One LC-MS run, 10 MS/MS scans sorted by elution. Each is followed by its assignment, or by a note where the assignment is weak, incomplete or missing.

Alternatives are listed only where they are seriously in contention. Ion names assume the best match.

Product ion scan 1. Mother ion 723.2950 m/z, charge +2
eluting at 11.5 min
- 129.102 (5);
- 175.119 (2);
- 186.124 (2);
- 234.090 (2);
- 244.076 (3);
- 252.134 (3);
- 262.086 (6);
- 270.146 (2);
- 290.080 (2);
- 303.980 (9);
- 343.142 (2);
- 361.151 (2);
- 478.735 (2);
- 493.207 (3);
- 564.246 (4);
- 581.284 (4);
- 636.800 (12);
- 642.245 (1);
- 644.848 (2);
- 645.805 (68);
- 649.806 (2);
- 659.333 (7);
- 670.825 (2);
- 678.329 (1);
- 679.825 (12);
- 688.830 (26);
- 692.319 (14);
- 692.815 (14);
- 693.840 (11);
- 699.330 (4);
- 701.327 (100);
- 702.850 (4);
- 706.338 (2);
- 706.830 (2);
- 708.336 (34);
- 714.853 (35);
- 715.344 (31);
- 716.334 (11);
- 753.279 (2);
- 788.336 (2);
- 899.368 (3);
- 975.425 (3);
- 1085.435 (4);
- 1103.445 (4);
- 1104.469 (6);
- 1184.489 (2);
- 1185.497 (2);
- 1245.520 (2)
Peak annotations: 493.21 [y4]; 564.25 [y5]; 788.34 [y7]; 899.37 [y8]; 1085.44 [y10]; 1184.49 [y11]; 262.09 [b2]; 361.15 [b3]; 129.10 [y1-H2O]; 244.08 [b2-H2O]; 343.14 [b3-H2O]; 234.09 [a2]; 1185.50 [y11 iso1]
Best match: TC[Carbamidomethyl]VADE[Dehydrated]SHAGC[Carbamidomethyl]EK (20%); else TC[Carbamidomethyl]VAD[Dehydrated]ESHAGC[Carbamidomethyl]EK (15%); else anything else (65%)
Same sequence; the site is what is uncertain.
Neutral mass: 1444.575 Da

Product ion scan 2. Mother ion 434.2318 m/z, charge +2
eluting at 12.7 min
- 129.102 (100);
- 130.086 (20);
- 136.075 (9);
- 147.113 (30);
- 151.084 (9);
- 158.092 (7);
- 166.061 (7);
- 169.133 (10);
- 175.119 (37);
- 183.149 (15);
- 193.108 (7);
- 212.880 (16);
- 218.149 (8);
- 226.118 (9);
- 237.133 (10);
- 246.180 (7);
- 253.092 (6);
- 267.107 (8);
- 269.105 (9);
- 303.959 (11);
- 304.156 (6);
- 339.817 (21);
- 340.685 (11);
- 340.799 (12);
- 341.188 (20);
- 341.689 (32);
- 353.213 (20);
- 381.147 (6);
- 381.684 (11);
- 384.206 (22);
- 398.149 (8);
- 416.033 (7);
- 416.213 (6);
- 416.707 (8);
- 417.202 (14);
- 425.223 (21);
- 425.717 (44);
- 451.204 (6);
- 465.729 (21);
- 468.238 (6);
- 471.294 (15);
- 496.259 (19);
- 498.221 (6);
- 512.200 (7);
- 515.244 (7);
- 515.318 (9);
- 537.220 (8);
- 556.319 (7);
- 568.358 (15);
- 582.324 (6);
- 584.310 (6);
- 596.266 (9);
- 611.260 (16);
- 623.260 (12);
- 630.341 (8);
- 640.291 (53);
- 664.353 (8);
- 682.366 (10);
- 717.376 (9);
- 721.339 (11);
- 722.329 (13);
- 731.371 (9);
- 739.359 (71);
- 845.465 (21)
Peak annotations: 147.11 [y1]; 218.15 [y2]; 468.24 [y4]; 640.29 [y6]; 739.36 [y7]; 537.22 [b5]; 721.34 [b7]; 129.10 [y1-H2O]; 130.09 [y1-NH3]; 623.26 [y6-NH3]; 722.33 [y7-NH3]; 425.22 [precursor-H2O++]; 425.72 [precursor-NH3++]
Best match: KVGDDIAK + a sodium ion in place of a proton (+21.982 Da) (site open) (90%)
Neutral mass: 866.449 Da

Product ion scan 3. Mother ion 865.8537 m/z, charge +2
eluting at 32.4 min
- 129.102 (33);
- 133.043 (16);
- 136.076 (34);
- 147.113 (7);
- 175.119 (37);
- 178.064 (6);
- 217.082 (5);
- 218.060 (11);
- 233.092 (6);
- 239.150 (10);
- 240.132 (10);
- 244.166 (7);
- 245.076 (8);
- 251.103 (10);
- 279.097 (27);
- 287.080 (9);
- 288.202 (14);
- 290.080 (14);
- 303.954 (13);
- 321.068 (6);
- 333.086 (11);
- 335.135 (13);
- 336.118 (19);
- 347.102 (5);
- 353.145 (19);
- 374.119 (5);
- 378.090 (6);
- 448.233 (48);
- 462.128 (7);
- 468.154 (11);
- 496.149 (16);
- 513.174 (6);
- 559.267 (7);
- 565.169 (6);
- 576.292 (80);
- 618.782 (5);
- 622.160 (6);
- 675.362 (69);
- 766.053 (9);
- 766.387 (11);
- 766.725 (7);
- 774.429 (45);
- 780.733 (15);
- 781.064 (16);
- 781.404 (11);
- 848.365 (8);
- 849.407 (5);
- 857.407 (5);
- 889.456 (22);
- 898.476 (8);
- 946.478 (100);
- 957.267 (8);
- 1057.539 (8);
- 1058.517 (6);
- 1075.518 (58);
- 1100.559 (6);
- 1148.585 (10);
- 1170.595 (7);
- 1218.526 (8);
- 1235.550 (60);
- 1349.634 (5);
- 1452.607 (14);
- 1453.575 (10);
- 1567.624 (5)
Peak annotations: 175.12 [y1]; 288.20 [y2]; 448.23 [y3]; 576.29 [y4]; 675.36 [y5]; 774.43 [y6]; 889.46 [y7]; 946.48 [y8]; 1075.52 [y9]; 1235.55 [y10]; 1452.61 [y12]; 1567.62 [y13]; 279.10 [b2]; 336.12 [b3]; 496.15 [b4]; 957.27 [b8]; 559.27 [y4-NH3]; 1218.53 [y10-NH3]; 251.10 [a2]; 468.15 [a4]; 218.06 [GC[Carbamidomethyl] internal]; 290.08 [C[Carbamidomethyl]E internal]; 321.07 [C[Carbamidomethyl]C[Carbamidomethyl] internal]; 333.09 [DGC[Carbamidomethyl] internal]; 347.10 [C[Carbamidomethyl]EG internal]; 378.09 [GC[Carbamidomethyl]C[Carbamidomethyl] internal]; 462.13 [C[Carbamidomethyl]EGD internal]; 133.04 [immonium C(cam)]; 136.08 [immonium Y]
Best match: YDGC[Carbamidomethyl]C[Carbamidomethyl]EGDVVQC[Carbamidomethyl]IR (99%)
Monoisotopic mass: 1729.6858 Da | Intensity explained: 70% | Cleavages seen: 13 of 13 | Neutral mass: 1729.693 Da | Peptide ends: one end was not made by the enzyme

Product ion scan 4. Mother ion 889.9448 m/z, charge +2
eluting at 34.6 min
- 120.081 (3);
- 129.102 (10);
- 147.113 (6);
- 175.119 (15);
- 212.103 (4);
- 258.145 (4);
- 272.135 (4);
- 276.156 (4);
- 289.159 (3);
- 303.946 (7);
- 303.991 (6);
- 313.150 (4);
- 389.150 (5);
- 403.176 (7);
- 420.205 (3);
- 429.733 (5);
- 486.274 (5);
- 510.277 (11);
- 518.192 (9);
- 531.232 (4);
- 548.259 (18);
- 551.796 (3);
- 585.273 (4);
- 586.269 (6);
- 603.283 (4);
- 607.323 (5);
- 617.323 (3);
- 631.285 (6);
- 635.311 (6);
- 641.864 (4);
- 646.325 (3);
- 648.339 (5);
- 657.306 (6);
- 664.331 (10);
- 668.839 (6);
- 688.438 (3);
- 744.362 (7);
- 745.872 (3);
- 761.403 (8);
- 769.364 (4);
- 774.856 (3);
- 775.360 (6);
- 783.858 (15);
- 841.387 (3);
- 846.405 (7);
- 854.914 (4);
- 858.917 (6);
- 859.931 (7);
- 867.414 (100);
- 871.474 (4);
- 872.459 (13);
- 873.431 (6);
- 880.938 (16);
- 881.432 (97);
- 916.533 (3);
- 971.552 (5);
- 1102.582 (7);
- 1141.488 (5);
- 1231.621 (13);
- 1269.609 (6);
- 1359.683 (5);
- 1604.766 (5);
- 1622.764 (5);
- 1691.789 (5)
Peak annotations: 175.12 [y1]; 289.16 [y3]; 420.21 [y4]; 548.26 [y5]; 1269.61 [y12]; 635.31 [y12++]; 769.36 [y16++]; 510.28 [b6]; 607.32 [b7]; 761.40 [b9]; 429.73 [b10++]; 971.55 [b11]; 486.27 [b11++]; 1102.58 [b12]; 551.80 [b12++]; 1231.62 [b13]; 1359.68 [b14]; 745.87 [b15++]; 1604.77 [b17]; 272.14 [y3-NH3]; 403.18 [y4-NH3]; 531.23 [y5-NH3]; 880.94 [precursor-H2O++]; 881.43 [precursor-NH3++]; 212.10 [GGP internal]; 389.15 [MEQ internal]
Best match: R[Dimethyl]GGPGGPPGPLMEQMGGR (70%); else anything else (30%)
Neutral mass: 1777.875 Da

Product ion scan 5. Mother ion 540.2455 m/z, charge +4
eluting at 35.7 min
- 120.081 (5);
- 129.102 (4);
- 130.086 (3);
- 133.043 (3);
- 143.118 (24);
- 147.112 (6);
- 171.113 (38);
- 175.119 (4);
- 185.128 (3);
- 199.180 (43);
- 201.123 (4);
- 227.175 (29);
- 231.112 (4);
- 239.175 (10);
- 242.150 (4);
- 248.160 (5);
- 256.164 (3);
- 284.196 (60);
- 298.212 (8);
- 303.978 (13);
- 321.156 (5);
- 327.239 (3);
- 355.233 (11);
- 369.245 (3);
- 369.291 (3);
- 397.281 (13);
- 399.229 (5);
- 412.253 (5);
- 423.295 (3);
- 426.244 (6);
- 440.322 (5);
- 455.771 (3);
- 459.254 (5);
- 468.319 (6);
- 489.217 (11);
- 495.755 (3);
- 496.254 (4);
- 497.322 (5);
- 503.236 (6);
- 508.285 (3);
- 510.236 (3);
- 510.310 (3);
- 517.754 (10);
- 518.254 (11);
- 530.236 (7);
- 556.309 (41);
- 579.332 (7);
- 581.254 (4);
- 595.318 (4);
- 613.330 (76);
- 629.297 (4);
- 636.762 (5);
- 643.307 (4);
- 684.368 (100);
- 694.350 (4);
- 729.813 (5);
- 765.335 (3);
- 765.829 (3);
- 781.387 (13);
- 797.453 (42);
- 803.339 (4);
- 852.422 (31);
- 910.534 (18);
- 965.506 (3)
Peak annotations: no ion series assigned
Best match: no peptide assigned
Neutral mass: 2156.953 Da

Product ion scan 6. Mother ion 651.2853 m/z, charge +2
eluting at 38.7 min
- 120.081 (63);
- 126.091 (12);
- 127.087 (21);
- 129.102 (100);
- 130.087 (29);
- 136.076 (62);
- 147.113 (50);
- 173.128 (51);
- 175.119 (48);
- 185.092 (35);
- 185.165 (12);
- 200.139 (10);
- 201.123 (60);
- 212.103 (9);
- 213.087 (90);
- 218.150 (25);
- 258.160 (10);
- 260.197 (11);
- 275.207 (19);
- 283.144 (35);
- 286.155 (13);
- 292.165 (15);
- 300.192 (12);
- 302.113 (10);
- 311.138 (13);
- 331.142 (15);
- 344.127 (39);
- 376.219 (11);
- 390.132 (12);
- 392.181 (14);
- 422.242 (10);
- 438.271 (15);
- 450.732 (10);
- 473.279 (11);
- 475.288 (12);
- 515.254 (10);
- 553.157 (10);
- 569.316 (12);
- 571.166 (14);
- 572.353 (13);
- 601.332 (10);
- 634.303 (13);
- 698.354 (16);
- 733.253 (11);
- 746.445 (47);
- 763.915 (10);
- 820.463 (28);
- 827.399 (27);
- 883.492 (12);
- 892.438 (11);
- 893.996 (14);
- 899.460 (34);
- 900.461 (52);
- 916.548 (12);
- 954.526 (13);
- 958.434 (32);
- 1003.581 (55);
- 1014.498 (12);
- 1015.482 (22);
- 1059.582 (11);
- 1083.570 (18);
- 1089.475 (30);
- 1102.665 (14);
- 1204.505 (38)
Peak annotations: 147.11 [y1]; 275.21 [y2]; 438.27 [y3]; 569.32 [y4]; 698.35 [y5]; 827.40 [y6]; 958.43 [y7]; 1089.48 [y8]; 1204.51 [y9]; 213.09 [b2]; 344.13 [b3]; 733.25 [b6]; 129.10 [y1-H2O]; 130.09 [y1-NH3]; 185.09 [a2]; 390.13 [MEE internal]; 136.08 [immonium Y]
Best match: PDMMEEMYKK (99%)
Monoisotopic mass: 1300.5502 Da | Intensity explained: 39% | Cleavages seen: 9 of 9 | Neutral mass: 1300.556 Da | Peptide ends: one end was not made by the enzyme

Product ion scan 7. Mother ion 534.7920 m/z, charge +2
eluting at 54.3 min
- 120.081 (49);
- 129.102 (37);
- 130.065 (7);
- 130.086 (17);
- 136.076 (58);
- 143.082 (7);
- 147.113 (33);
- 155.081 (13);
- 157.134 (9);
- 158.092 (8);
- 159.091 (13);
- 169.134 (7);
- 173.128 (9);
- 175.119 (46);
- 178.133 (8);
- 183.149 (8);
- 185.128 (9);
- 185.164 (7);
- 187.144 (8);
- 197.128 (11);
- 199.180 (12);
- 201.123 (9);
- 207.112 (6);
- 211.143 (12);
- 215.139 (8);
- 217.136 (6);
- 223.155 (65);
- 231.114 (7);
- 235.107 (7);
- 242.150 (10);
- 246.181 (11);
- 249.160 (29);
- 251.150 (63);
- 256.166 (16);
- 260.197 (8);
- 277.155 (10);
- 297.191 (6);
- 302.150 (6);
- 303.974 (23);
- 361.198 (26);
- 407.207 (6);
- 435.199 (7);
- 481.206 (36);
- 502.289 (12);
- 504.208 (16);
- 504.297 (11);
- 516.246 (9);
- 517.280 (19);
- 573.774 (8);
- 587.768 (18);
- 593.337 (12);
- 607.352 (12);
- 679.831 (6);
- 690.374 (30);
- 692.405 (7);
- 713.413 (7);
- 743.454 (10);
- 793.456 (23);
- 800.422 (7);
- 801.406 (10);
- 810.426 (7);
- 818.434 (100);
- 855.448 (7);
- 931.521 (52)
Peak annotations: 175.12 [y1]; 504.30 [y4]; 690.37 [y5]; 818.43 [y6]; 931.52 [y7]; 251.15 [b2]; 158.09 [y1-NH3]; 801.41 [y6-NH3]; 361.20 [b3-H2O]; 223.16 [a2]; 159.09 [immonium W]
Best match: HLQWMVVR (99%)
Monoisotopic mass: 1067.5699 Da | Intensity explained: 37% | Cleavages seen: 5 of 7 | Neutral mass: 1067.569 Da | Peptide ends: one end was not made by the enzyme

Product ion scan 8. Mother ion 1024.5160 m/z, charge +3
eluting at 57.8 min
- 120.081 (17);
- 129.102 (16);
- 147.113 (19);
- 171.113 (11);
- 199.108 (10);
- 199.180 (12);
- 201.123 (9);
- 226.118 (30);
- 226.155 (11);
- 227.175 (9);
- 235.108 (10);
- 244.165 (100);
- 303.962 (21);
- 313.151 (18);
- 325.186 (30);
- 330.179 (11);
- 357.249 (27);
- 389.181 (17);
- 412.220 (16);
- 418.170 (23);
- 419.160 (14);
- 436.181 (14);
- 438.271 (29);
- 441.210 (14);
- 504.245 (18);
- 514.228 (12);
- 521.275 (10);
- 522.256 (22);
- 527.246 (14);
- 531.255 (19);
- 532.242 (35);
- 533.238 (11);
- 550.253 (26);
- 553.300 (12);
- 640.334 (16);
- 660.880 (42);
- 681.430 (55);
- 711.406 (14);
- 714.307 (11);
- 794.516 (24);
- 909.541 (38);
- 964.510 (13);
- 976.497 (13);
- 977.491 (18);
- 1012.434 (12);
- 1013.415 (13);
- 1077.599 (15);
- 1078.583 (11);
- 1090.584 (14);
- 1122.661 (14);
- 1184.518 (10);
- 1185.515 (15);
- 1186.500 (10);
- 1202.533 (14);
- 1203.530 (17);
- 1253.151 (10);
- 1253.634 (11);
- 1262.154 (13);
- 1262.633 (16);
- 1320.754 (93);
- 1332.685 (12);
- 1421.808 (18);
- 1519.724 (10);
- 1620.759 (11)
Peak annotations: 147.11 [y1]; 244.17 [y2]; 357.25 [y3]; 681.43 [y6]; 794.52 [y7]; 909.54 [y8]; 1122.66 [y10]; 1320.75 [y12]; 660.88 [y12++]; 1421.81 [y13]; 711.41 [y13++]; 235.11 [b2]; 436.18 [b4]; 129.10 [y1-H2O]; 226.16 [y2-H2O]; 1253.63 [y24-NH3++]; 418.17 [b4-H2O]; 419.16 [b4-NH3]; 531.26 [b5-H2O]; 532.24 [b5-NH3]; 171.11 [TP-CO internal]; 199.11 [TP internal]; 201.12 [SI internal]; 226.12 [PQ internal]; 313.15 [PQS internal]; 325.19 [PQV internal]; 412.22 [NSIP internal]; 438.27 [LPQV internal]; 441.21 [PQSQ internal]; 527.25 [PTNVD internal]; 640.33 [PTNVDL internal]; 120.08 [immonium F]
Best match: FSNSIPQSQTGN[Deamidated]SETATPTNVDLPQVIPK (45%); else FSNSIPQSQTGNSETATPTNVDLPQVIPK via the M+1 peak (10%); else FSN[Deamidated]SIPQSQTGNSETATPTNVDLPQVIPK (10%); else anything else (35%)
Neutral mass: 3070.526 Da

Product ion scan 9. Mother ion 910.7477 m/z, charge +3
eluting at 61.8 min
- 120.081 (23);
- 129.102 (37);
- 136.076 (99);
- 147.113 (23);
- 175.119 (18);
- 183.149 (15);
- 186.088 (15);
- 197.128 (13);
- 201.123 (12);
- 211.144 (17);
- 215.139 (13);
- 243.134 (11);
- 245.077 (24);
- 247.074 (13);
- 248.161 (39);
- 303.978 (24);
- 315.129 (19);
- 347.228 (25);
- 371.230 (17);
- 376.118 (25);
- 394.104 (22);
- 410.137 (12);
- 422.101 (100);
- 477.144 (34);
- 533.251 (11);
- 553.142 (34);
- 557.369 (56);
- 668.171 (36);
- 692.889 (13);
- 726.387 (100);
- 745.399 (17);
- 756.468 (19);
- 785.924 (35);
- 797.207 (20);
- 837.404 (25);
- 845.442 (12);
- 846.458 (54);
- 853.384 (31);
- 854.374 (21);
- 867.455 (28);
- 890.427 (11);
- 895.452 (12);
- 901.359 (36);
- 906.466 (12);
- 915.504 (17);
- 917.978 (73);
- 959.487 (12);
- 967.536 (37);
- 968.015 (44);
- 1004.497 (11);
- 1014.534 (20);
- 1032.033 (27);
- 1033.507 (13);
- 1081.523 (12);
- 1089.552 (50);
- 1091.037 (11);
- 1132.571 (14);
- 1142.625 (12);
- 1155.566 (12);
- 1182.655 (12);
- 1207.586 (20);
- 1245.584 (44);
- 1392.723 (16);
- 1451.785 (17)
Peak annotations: 147.11 [y1]; 248.16 [y2]; 347.23 [y3]; 557.37 [y5]; 756.47 [y7]; 1014.53 [y9]; 1142.63 [y10]; 692.89 [y12++]; 785.92 [y14++]; 867.46 [y15++]; 917.98 [y16++]; 1032.03 [y18++]; 1089.55 [y19++]; 422.10 [b3]; 553.14 [b4]; 668.17 [b5]; 797.21 [b6]; 129.10 [y1-H2O]; 394.10 [a3]; 183.15 [PI-CO internal]; 201.12 [VT internal]; 211.14 [PI internal]; 215.14 [EL-CO internal]; 243.13 [EL internal]; 245.08 [DE internal]; 247.07 [MD internal]; 371.23 [LEK internal]; 376.12 [MDE internal]; 410.14 [DYM internal]; 136.08 [immonium Y]
Best match: C[Pyro-carbamidomethyl]DYMDEVTYGELEKEEAQPIVTK (70%); else anything else (30%)
Neutral mass: 2729.221 Da

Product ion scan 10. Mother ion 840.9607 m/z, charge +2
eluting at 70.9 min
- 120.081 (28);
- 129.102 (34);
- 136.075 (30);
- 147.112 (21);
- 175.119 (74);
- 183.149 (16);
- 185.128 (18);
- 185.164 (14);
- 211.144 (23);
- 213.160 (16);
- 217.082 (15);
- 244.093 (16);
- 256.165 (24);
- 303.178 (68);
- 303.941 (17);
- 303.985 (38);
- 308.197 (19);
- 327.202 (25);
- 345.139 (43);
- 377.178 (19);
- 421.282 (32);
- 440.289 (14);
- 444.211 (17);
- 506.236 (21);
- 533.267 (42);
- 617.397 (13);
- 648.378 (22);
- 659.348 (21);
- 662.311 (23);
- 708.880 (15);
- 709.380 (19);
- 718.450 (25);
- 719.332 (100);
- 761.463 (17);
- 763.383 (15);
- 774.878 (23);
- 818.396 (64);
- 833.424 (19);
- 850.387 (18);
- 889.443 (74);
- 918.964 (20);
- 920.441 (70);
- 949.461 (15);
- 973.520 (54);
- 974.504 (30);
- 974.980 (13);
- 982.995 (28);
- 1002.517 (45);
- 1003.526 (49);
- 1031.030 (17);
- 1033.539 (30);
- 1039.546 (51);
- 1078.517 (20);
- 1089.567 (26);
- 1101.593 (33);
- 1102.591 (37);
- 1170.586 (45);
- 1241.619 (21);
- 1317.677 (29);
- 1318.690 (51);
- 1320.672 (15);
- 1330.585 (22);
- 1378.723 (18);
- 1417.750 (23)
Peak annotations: 175.12 [y1]; 303.18 [y2]; 920.44 [y9]; 1033.54 [y10]; 1170.59 [y11]; 1241.62 [y12]; 185.13 [b2]; 256.17 [b3]; 327.20 [b4]; 440.29 [b5]; 648.38 [b7]; 761.46 [b8]; 1378.72 [b15]
Best match: LAAALAHISGATSVDQR (99%)
Monoisotopic mass: 1679.8955 Da | Intensity explained: 23% | Cleavages seen: 9 of 16 | Neutral mass: 1679.907 Da | Peptide ends: one end was not made by the enzyme

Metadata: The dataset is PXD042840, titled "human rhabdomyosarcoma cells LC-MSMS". The sample derives from Homo sapiens. Sample conditions: strain: RD cell line; EV-A71 strain H; material: cells; medium: DMEM with 2% FBS; treatment: EV-A71 infection + Pien Tze Huang; dose: 20 µg/mL Pien Tze Huang; MOI 0.01; time: 24 h. Proteins were cut into peptides with trypsin. The peptide ions were fragmented by HCD; the mass spectrometer was Q Exactive HF.